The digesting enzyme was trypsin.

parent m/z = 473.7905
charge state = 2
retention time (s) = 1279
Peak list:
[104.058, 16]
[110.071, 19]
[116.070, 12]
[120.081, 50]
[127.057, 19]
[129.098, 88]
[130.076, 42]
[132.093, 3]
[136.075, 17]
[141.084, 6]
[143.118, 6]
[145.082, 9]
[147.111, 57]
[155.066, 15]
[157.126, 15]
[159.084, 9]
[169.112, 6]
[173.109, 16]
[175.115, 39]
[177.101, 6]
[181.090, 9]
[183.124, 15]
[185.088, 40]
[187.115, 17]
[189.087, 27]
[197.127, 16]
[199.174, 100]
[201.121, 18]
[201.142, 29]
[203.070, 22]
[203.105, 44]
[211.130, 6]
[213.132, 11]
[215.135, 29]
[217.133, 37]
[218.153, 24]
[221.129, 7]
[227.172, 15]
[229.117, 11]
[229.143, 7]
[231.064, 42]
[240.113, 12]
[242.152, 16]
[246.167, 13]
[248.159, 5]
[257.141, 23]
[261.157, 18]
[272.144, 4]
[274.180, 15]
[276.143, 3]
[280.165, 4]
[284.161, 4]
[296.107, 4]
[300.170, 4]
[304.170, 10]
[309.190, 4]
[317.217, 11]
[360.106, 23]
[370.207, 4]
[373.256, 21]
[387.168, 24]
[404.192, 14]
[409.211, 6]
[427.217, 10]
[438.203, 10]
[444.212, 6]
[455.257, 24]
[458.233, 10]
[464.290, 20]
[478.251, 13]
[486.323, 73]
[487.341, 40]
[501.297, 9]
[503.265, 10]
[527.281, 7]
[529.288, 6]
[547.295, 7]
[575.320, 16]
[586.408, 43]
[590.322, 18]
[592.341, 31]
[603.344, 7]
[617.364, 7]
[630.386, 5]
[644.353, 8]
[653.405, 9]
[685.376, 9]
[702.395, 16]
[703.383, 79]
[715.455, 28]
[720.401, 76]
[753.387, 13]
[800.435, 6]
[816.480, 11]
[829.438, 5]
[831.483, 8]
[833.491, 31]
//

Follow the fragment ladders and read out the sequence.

The precursor, m/z 473.7905 with charge state 2+, has neutral mass 945.566 Da.

Reading from the C-terminal end, the y series starts at water plus a proton (19.018):
y1 147.111: +128.093 = K
y2 218.153: +71.042 = A
y3 317.217: +99.064 = V
y4 464.290: +147.073 = F
y5 592.341: +128.051 = Q
y6 720.401: +128.060 = Q
y7 833.491: +113.090 = L/I
The gap from the last y ion to the whole peptide (MH+) is 113.08, which corresponds to L/I

The peptide matched here is LLQQFVAK; its mass is calculated as 945.565 Da. These steps cannot tell L from I.

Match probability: 0.99
Matched peaks: 120.081: imm F; 147.111: y1; 201.121: y2-NH3; 218.153: y2; 227.172: b2; 317.217: y3; 370.207: int LQQ; 404.192: int QQF; 464.290: y4; 575.320: y5-NH3; 592.341: y5; 703.383: y6-NH3; 720.401: y6; 833.491: y7